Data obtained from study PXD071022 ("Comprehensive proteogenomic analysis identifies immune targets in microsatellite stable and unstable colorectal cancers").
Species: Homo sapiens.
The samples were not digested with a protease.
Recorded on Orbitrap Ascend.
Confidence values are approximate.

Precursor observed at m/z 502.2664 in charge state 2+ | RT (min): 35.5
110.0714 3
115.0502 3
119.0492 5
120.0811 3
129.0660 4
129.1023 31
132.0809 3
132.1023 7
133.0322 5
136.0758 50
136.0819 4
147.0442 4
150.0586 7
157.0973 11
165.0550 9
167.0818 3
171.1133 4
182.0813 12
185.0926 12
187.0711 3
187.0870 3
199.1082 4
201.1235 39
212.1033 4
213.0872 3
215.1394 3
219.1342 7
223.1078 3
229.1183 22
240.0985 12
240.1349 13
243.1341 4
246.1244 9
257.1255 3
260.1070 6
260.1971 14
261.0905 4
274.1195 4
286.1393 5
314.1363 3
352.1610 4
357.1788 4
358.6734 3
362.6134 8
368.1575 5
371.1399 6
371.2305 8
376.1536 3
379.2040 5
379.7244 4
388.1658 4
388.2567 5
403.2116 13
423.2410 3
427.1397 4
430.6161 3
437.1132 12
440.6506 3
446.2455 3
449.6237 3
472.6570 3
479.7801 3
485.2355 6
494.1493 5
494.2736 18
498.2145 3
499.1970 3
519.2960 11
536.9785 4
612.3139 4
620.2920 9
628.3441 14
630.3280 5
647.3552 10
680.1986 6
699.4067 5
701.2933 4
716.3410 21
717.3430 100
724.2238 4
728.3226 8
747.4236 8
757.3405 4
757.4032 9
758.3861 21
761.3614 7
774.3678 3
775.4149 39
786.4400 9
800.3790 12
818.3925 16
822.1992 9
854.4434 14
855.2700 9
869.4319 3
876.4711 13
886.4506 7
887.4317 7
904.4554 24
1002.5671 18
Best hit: VEQQMQKL
How sure: very strong
Competing matches: none in contention
Mods: none; Formula: C42H74N12O14S; Calculated monoisotopic mass: 1002.5168 Da; Share of listed intensity explained: 25%; Cleavages seen: 7 of 7; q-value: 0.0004; Protein's organism: Homo sapiens; Precursor neutral mass: 1002.518 Da; Residues whose order the peaks leave open: none
Annotated peaks:
132.1023 y(1)
201.1235 a(2)
229.1183 b(2)
260.1971 y(2)
357.1788 b(3)
371.2305 y(3)-NH3
388.1658 QQM internal
388.2567 y(3)
485.2355 b(4)
519.2960 y(4)
630.3280 y(5)-NH3
647.3552 y(5)
758.3861 y(6)-NH3
775.4149 y(6)
886.4506 y(7)-H2O
887.4317 y(7)-NH3
904.4554 y(7)